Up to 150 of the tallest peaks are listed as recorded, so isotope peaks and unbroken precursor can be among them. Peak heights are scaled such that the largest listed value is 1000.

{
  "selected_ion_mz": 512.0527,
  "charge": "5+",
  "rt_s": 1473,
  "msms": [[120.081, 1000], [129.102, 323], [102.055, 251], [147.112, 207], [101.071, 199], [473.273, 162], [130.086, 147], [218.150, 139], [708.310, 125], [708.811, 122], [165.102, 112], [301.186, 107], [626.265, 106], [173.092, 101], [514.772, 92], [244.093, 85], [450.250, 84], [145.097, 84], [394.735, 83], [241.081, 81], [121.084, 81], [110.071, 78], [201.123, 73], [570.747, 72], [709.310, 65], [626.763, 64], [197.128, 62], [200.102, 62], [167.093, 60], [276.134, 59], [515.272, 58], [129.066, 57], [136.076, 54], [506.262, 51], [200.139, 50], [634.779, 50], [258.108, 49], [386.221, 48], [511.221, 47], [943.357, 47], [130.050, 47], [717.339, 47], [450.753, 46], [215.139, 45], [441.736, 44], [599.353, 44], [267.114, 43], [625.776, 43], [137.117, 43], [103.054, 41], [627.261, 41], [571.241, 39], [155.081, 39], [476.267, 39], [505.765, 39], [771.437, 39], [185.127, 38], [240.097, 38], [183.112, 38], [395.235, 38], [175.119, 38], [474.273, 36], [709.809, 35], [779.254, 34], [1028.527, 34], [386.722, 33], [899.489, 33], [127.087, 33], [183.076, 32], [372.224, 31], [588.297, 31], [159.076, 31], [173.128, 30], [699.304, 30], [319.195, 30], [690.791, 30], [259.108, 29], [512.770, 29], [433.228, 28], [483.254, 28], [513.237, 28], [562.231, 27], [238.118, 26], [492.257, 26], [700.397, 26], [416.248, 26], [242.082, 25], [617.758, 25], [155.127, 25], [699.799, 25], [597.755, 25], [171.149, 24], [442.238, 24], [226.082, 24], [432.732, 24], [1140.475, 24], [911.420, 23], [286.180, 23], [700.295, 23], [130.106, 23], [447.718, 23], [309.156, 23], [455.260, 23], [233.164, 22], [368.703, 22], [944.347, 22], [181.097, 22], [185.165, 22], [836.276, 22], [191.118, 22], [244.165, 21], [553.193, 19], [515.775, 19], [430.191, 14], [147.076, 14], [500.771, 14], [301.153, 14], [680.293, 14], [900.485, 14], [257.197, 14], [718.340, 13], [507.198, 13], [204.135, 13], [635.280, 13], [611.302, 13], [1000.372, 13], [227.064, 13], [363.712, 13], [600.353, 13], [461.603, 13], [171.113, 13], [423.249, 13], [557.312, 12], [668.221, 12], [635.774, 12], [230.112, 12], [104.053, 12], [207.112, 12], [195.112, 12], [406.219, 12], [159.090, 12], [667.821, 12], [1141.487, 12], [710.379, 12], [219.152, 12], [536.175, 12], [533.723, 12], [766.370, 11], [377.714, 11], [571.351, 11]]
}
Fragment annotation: y(1) +K (147.112), y(2) +A (218.150), y(3) +T (319.195), y(4) +P (416.248), y(5) +G (473.273), y(6) +D (588.297), y(7) +E (717.339), y(8) +H(+57.02) (911.420), y(10) 2+ +DN (570.747), y(11) 2+ +Q (634.779), y(12) 2+ +F (708.310), b(2) +KK (257.197), b(2) 2+ (129.102), b(3) +D (372.224), b(5) +QV (599.353), b(6) +T (700.397), b(7) +A (771.437), b(7) 2+ (386.221), b(8) +Q (899.489), b(8) 2+ (450.250), b(9) +E (1028.527), b(9) 2+ (514.772), y(1)-NH3 (130.086), y(2)-H2O (200.139), y(2)-NH3 (201.123), y(3)-H2O (301.186), y(5)-H2O (455.260), y(10)-NH3 2+ (562.231), y(11)-H2O 2+ (625.776), y(11)-NH3 2+ (626.265), y(12)-H2O 2+ (699.304), b(4)-NH3 (483.254), b(8)-NH3 2+ (441.736), b(9)-H2O 2+ (505.765), b(9)-NH3 2+ (506.262), a(5) (571.351), int. GP-CO (127.087), int. TA-CO (145.097), int. GP (155.081), int. TA (173.092), int. AQ (200.102), int. QE-CO (230.112), int. QE-H2O (240.097), int. DQ (244.093), int. QE (258.108), int. FQ (276.134), int. TAQ (301.153), int. TAQE (430.191), immonium Q (101.071), immonium E (102.055), immonium H (110.071), immonium F (120.081), immonium F iso1 (121.084), y(2) iso1 (219.152), b(7) 2+ iso1 (386.722), b(8)-NH3 2+ iso1 (442.238), b(8) 2+ iso1 (450.753), y(5) iso1 (474.273), b(9) 2+ iso1 (515.272), b(9) 2+ iso2 (515.775), b(5) iso1 (600.353), y(11)-NH3 2+ iso1 (626.763), y(11)-NH3 2+ iso2 (627.261), y(11) 2+ iso1 (635.280), y(12)-H2O 2+ iso1 (699.799), y(12)-H2O 2+ iso2 (700.295), y(12) 2+ iso1 (708.811), y(12) 2+ iso2 (709.310), y(12) 2+ iso3 (709.809), y(7) iso1 (718.340), b(8) iso1 (900.485)
Putative IDs:
- KKDQVTAQEIFQDNH(+57.02)EDGPTAK - likely, 80%
- KKDQVTAQEIFQD(+57.02)NHEDGPTAK - long shot, 5%
- anything else - long shot, 15%
Organism: Homo sapiens; Measured neutral mass: 2555.227 Da

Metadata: Sample from Homo sapiens. The sample: strain: HEK293T; material: nuclear extract pull-down; extract: mononucleosome pull-down, in-gel digest; bait: H2AK119ub1 mononucleosome and unmodified H2A mononucleosome mixed. The peptides come from proteins digested with trypsin. Fragmentation: HCD; instrument: Q Exactive.